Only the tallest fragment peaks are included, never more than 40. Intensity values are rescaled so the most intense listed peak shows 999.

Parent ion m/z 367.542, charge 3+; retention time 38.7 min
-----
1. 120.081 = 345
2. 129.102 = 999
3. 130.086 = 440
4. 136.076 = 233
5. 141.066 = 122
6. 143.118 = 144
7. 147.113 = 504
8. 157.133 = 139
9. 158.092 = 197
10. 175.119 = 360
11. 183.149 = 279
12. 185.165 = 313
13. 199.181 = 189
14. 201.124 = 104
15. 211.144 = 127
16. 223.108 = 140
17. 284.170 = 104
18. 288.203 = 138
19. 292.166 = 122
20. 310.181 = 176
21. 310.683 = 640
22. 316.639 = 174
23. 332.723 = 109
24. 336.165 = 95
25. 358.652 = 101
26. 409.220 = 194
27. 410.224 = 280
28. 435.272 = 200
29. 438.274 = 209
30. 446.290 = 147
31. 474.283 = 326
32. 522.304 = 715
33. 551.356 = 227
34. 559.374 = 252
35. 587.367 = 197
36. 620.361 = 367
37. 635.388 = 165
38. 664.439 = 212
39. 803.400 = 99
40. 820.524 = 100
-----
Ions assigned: 147.113 (y1); 284.170 (y2); 803.400 (y6); 129.102 (y1-H2O); 130.086 (y1-NH3); 199.181 (a2); 136.076 (imm Y)
Peptide call: ILADIQYHK
Assignment confidence: highly likely, 90%
Modified residues: none | Chemical formula: C51H81N13O14 | Calculated mass: 1099.6026 Da | Intensity explained: 26% | Bonds covered: 3 of 8 | Residues whose order the peaks leave open: I1-A3, D4-Y7

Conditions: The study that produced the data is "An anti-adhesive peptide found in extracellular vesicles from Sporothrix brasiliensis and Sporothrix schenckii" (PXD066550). The material is from Sporothrix sp. EVs lyophilized, bead-lysed in 8 M urea, reduced (DTT), alkylated (iodoacetamide), trypsin-digested, stage-tip desalted; nanoLC C18 90-min gradient on Orbitrap Exploris 480, DDA with HCD. Protease used: trypsin. Note that the data were acquired on Orbitrap Exploris 480 with HCD fragmentation.